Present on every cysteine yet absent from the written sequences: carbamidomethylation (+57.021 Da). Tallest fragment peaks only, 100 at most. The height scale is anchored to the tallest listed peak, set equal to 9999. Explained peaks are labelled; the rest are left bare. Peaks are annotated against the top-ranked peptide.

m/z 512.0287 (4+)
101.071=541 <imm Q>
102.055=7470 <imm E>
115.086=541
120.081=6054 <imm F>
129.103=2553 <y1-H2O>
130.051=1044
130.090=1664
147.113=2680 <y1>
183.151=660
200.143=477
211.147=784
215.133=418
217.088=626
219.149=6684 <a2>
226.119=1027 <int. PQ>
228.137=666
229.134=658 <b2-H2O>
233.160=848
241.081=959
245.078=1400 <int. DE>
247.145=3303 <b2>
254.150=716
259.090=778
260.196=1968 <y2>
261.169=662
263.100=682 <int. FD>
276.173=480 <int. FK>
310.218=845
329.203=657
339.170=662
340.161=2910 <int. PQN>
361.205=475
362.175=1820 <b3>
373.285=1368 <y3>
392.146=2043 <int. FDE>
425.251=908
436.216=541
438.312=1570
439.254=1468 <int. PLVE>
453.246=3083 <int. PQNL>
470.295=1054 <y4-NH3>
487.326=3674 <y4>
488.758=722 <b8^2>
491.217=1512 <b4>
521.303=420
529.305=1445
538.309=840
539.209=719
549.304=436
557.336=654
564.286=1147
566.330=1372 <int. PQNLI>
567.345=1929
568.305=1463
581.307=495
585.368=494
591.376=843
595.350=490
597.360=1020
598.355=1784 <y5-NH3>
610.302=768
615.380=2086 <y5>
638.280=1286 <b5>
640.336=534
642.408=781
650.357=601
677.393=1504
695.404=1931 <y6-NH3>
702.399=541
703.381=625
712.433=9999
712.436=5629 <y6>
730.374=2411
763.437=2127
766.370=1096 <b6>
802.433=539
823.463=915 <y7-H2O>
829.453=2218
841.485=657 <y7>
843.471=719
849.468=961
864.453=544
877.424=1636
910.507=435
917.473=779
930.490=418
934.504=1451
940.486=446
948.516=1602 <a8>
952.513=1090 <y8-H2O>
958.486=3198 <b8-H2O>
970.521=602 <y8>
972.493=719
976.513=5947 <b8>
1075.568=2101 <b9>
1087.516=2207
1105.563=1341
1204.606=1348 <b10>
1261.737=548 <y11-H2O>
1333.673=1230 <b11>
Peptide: VFDEFKPLVEEPQNLIK (99%)
PTMs: none
Molecular formula: C96H149N21O28
Mass error: -1.2 ppm
Share of listed intensity explained: 59%
From protein: Albumin (ALB, P02768)
Position in protein: 397-413
Taxon: Homo sapiens
Order not shown by the fragments: V1-F2, P7-L8

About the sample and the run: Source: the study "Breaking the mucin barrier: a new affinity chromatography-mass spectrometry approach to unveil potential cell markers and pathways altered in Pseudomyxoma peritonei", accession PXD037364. Species listed for the study: Homo sapiens and Trypanosoma cruzi cruzi. Digestion protease: trypsin. The experiment used TripleTOF 6600 as its mass spectrometer.